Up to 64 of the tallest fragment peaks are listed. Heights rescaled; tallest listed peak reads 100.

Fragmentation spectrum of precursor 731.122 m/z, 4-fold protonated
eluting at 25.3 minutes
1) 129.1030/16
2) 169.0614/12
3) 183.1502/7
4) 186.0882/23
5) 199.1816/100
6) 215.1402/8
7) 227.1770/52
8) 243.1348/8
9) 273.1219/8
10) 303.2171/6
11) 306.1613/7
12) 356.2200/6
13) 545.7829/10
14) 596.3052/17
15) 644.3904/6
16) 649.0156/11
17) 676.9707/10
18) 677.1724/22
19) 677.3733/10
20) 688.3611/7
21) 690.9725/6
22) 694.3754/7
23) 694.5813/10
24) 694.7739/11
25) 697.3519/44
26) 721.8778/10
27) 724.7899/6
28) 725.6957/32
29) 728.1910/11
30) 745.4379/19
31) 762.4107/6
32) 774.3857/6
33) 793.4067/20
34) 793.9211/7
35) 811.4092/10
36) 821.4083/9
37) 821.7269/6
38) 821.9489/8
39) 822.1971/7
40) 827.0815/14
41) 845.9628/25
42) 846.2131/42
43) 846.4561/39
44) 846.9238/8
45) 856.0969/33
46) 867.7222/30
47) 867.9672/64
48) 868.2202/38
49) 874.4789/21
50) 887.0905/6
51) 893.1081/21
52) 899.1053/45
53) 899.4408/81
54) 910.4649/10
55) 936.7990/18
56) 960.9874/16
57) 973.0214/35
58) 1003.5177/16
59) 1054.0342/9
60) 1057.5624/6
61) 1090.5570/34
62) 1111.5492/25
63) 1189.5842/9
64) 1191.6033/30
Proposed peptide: ILESTGVDWTKNSDALTSEETNNIRK
Estimated probability: 0.99
Molecular formula: C123H201N35O47
Theoretical neutral mass: 2920.4414 Da
Bonds covered: 18 of 25
Measured neutral mass: 2920.459 Da
Stretches of unproven order: K11-D14, A15-L16, N22-I24, R25-K26
Fragment matches:
  303.2171 y2
  644.3904 y5
  745.4379 y6
  874.4789 y7
  1003.5177 y8
  1090.5570 y9
  545.7829 y9^2
  1191.6033 y10
  596.3052 y10^2
  688.3611 y12^2
  910.4649 y16^2
  960.9874 y17^2
  1054.0342 y18^2
  1111.5492 y19^2
  774.3857 y20^3
  1189.5842 y21^2
  793.4067 y21^3
  827.0815 y22^3
  856.0969 y23^3
  899.1053 y24^3
  936.7990 y25^3
  227.1770 b2
  356.2200 b3
  129.1030 y1-18
  199.1816 a2
  215.1402 internal LT
  243.1348 internal LE
  899.4408 y24^3 13C

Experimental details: Recorded for this sample: material: cells; genotype: wild type; treatment: electron donor: ethanol; dose: 20 mM; medium: sulfate basal medium with cobalt and vitamin B12; time: mid-exponential phase. The digesting enzyme was trypsin. Recorded with HCD fragmentation (instrument: Orbitrap Exploris 480).